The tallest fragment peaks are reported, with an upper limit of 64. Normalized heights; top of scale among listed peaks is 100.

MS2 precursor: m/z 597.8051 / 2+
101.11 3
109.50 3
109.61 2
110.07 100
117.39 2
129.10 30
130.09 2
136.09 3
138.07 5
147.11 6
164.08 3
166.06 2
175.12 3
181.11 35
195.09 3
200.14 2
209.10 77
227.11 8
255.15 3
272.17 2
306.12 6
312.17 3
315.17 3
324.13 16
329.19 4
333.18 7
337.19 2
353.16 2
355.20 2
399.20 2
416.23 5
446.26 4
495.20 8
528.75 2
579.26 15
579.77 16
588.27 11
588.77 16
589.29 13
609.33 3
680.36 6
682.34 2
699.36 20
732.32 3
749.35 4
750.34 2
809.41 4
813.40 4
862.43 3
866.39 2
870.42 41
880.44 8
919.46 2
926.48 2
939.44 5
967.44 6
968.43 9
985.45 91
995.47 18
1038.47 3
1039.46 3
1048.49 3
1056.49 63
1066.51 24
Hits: {"KADAEAYLGEK": 0.99}
Mods: none | Elemental formula: C52H83N13O19 | Precursor error: +2.4 ppm | Backbone bonds with an ion: 10 of 10 | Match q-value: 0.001 | Observed mass: 1193.596 Da | Specificity: one end was not made by the enzyme | Order not fixed by the main ion series: none
Annotated peaks: a1 (101.11), y1-H2O (129.10), y1-NH3 (130.09), y1 (147.11), b2 (200.14), b3 (315.17), y3 (333.18), y4 (446.26), p-NH3 2+ (589.29), y5 (609.33), y6 (680.36), b7-NH3 (732.32), b7 (749.35), y7 (809.41), b8 (862.43), y8 (880.44), b9 (919.46), y9 (995.47), b10 (1048.49), y10 (1066.51)

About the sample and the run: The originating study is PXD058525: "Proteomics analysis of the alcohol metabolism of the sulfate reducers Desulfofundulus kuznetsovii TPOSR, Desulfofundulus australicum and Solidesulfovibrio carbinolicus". Conditions of this sample: organism: Desulfofundulus kuznetsovii; strain: TPOSR; material: cells; genotype: wild type; treatment: electron donor: lactate (control); dose: 20 mM; time: mid-exponential phase; setting: 55 °C. The protein sample was treated with trypsin for digestion. Spectra were acquired by HCD fragmentation; the instrument was Orbitrap Exploris 480.